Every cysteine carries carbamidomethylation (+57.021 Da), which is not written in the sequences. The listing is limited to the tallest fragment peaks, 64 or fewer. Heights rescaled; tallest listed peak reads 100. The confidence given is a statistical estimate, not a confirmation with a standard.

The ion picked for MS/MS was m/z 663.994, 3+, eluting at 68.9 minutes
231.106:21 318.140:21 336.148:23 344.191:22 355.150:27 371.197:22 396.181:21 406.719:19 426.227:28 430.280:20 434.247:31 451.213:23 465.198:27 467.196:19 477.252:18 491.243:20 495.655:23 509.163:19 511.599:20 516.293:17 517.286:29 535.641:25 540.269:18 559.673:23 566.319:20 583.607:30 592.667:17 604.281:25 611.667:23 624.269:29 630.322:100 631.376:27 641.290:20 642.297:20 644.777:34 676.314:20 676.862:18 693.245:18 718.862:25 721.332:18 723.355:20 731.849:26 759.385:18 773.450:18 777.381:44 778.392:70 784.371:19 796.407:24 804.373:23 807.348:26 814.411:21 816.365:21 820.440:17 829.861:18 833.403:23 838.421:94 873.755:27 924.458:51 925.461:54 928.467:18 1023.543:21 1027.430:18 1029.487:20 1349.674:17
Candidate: SFTFASPTQVFFNGANVR
ID confidence: 90%
Formula: C92H132N24O26; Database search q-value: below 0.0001; Observed mass: 1988.960 Da
Interpreted peaks:
231.106 21 unassigned
318.140 21 b3-H2O
336.148 23 b3
344.191 22 unassigned
355.150 27 unassigned
371.197 22 y3-NH3
396.181 21 unassigned
406.719 19 unassigned
426.227 28 unassigned
430.280 20 unassigned
434.247 31 unassigned
451.213 23 unassigned
465.198 27 unassigned
467.196 19 unassigned
477.252 18 unassigned
491.243 20 unassigned
495.655 23 unassigned
509.163 19 unassigned
511.599 20 unassigned
516.293 17 y5
517.286 29 unassigned
535.641 25 unassigned
540.269 18 unassigned
559.673 23 unassigned
566.319 20 unassigned
583.607 30 unassigned
592.667 17 unassigned
604.281 25 unassigned
611.667 23 unassigned
624.269 29 unassigned
630.322 100 y6
631.376 27 unassigned
641.290 20 b6
642.297 20 unassigned
644.777 34 unassigned
676.314 20 unassigned
676.862 18 unassigned
693.245 18 unassigned
718.862 25 y13++
721.332 18 unassigned
723.355 20 unassigned
731.849 26 unassigned
759.385 18 unassigned
773.450 18 unassigned
777.381 44 y7
778.392 70 unassigned
784.371 19 unassigned
796.407 24 unassigned
804.373 23 unassigned
807.348 26 unassigned
814.411 21 unassigned
816.365 21 unassigned
820.440 17 unassigned
829.861 18 unassigned
833.403 23 unassigned
838.421 94 unassigned
873.755 27 unassigned
924.458 51 y8
925.461 54 y8 isotope
928.467 18 unassigned
1023.543 21 y9
1027.430 18 unassigned
1029.487 20 unassigned
1349.674 17 y12

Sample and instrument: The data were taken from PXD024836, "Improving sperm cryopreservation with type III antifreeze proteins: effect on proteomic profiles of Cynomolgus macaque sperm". Protease used: trypsin. Spectrometer: timsTOF Pro.